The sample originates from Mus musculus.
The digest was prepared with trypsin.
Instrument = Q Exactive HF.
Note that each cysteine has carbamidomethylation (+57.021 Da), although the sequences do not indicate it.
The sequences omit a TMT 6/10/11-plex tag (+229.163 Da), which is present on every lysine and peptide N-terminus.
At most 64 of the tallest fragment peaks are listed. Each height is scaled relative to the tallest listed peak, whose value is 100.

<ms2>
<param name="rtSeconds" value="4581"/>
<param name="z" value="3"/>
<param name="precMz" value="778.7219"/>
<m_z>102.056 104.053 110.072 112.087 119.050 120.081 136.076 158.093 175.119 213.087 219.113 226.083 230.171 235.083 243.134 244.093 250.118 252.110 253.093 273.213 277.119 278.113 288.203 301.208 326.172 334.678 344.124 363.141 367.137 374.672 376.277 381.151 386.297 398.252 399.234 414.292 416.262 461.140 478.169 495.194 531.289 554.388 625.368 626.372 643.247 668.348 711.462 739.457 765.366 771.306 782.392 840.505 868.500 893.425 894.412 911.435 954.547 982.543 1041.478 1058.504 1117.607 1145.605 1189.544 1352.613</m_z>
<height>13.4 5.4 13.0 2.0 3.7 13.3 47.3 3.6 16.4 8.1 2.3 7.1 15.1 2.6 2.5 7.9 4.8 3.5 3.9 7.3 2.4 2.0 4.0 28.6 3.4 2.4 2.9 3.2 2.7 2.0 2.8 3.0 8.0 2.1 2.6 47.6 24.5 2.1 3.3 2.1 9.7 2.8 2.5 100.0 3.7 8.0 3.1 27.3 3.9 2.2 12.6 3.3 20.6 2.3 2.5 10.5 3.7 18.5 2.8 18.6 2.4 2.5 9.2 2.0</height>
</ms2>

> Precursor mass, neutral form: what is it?
Neutral mass = 3 × (m/z − 1.00728) = 2333.144 Da.

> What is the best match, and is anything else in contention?
ALPDIENYMFENHDQLR (confident)

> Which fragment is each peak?
102.056,Imm-E
104.053,Imm-M
110.072,Imm-H
112.087,Imm-R-NH3
120.081,Imm-F
136.076,Imm-Y
158.093,y1-NH3
175.119,y1
213.087,internal PD
226.083,internal EN-H2O
230.171,cleaved tag
243.134,internal IE
244.093,internal EN
250.118,internal NY-CO
252.110,internal NH
253.093,internal HD
273.213,a1
277.119,internal FE
278.113,internal NY
288.203,y2
301.208,b1
326.172,internal LPD
334.678,y5++
363.141,internal ENH-H2O
367.137,internal NHD
381.151,internal ENH
386.297,a2
398.252,y3-H2O
399.234,y3-NH3
414.292,b2
416.262,y3
495.194,internal NHDQ
531.289,y4
626.372,b4
668.348,y5
711.462,a5
739.457,b5
765.366,y6-NH3
782.392,y6
840.505,a6
868.500,b6
893.425,y7-H2O
894.412,y7-NH3
911.435,y7
954.547,a7
982.543,b7
1041.478,y8-NH3
1058.504,y8
1117.607,a8
1145.605,b8
1189.544,y9
1352.613,y10

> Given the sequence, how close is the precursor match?
From the calculated m/z, 778.7177, an error of +5.4 ppm follows.

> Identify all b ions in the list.
b1, b2, b4, b5, b6, b7 and b8.

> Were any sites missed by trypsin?
No.

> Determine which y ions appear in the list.
y1, y2, y3, y4, y5, y6, y7, y8, y9 and y10.